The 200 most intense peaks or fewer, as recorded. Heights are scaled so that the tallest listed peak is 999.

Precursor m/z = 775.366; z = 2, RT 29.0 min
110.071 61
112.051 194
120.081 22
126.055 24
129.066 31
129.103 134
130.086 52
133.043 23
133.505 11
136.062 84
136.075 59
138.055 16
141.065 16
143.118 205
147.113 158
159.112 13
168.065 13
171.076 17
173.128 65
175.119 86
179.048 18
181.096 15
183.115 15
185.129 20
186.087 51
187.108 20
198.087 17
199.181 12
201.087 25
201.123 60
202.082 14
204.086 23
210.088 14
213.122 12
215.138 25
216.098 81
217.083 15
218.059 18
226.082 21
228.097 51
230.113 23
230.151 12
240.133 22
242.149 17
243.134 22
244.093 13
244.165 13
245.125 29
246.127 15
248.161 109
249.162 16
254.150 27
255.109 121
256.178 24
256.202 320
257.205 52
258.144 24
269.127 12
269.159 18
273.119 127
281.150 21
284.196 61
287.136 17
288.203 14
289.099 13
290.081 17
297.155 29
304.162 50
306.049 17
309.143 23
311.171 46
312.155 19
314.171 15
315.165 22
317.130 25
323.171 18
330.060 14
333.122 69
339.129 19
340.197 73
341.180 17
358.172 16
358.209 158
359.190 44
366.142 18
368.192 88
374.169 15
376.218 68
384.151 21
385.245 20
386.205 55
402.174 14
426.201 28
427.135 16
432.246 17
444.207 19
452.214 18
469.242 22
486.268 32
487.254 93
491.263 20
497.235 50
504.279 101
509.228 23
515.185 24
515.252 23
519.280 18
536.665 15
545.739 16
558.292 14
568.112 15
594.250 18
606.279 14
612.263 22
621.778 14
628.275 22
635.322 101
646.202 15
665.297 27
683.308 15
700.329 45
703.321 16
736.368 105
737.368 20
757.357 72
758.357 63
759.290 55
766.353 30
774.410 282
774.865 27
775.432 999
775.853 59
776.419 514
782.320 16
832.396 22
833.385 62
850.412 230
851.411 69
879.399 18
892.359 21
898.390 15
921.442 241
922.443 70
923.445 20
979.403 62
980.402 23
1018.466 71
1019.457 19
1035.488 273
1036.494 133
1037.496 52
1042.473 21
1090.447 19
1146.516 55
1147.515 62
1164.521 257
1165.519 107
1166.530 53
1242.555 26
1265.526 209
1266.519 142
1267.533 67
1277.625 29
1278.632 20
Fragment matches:
y1 +K 147.113
y2 +T 248.161
y3 +Q 376.218
y4 +Q 504.279
y5 +M 635.322
y6 +T 736.368
y7 +N 850.412
y8 +A 921.442
y9 +N 1035.488
y10 +E 1164.521
y11 +L 1277.625
b2 +AG 129.066
b3 +G 186.087
b4 +S 273.119
b5 +L 386.205
b6 +E 515.252
b8 +NA 700.329
y1-H2O 129.103
y1-NH3 130.086
y2-H2O 230.151
y3-H2O 358.209
y3-NH3 359.190
y4-H2O 486.268
y4-NH3 487.254
y7-H2O 832.396
y7-NH3 833.385
y8-H2O++ 452.214
y9-NH3 1018.466
y10-H2O 1146.516
y10-NH3 1147.515
b4-H2O 255.109
b5-H2O 368.192
b6-H2O 497.235
b7-NH3 612.263
b8-NH3 683.308
b10-NH3 898.390
a4 245.125
parent-H2O++ 766.353
int SL-CO 173.128
int SL-H2O 183.115
int NT-H2O 198.087
int SL 201.123
int GGS 202.082
int LE-CO 215.138
int NT 216.098
int EN-H2O 226.082
int QT 230.113
int GSL-H2O 240.133
int LE 243.134
int EN 244.093
int GSL 258.144
int ANT-H2O 269.127
int ANT 287.136
int GGSL 315.165
int QQT 358.172
int SLEN 444.207
y2 isotope 249.162
y6 isotope 737.368
y7 isotope 851.411
y8 isotope 922.443
y8 2nd isotope 923.445
y9 isotope 1036.494
y9 2nd isotope 1037.496
y10 isotope 1165.519
y10 2nd isotope 1166.530
y11 isotope 1278.632
Candidate: AGGSLENANTMQQTK
How sure: 0.99
Calculated monoisotopic mass: 1548.7202 Da
Share of listed intensity explained: 44%
Bonds covered: 13 of 14
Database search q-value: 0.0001
Residues whose order the peaks leave open: A1-G2

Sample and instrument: Sampled organism(s): Giardia lamblia ATCC 50803. Proteins were subjected to digestion with trypsin. Data were collected with HCD fragmentation on Q Exactive Plus.